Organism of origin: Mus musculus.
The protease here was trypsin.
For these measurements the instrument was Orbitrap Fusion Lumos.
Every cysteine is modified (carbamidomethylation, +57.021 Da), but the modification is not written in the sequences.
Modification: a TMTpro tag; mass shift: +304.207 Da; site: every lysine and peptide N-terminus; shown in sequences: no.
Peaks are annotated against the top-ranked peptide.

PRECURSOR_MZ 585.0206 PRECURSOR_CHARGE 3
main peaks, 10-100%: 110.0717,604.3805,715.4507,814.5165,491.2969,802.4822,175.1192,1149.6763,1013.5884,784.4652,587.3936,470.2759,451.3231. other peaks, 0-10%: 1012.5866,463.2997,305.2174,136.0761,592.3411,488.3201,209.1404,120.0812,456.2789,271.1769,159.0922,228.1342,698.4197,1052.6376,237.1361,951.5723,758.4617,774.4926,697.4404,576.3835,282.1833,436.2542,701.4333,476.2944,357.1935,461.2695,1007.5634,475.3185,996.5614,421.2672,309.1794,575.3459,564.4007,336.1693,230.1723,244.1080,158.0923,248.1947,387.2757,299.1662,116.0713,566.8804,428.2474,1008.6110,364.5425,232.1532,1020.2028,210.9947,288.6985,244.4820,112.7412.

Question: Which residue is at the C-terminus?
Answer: The residue is arginine (R).

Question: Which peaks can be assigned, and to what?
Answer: y1 175.1192 | y3 387.2757 | y4 488.3201 | y5 587.3936 | y6 715.4507 | y7 814.5165 | y8 951.5723 | y8^2 476.2944 | y9 1052.6376 | y10 1149.6763 | y10^2 575.3459 | b1 491.2969 | b2 604.3805 | b3 701.4333 | b4 802.4822 | b5^2 470.2759 | y1-NH3 158.0923 | y2-NH3 271.1769 | y6-H2O 697.4404 | y6-NH3 698.4197 | b4-H2O 784.4652 | b5-H2O^2 461.2695 | a1 463.2997 | a2 576.3835 | a4 774.4926 | HV-CO internal 209.1404 | VQ internal 228.1342 | HV internal 237.1361 | PTH internal 336.1693 | immonium H 110.0717 | immonium W 159.0922 | cleaved tag 305.2174

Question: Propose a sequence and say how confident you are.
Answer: WLPTHVQVTVLR (0.99)

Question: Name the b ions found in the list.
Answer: b1, b2, b3, b4 and b5.

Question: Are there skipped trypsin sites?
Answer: No.

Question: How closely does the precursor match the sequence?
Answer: By calculation the m/z is 585.0196, which means an error of +1.6 ppm.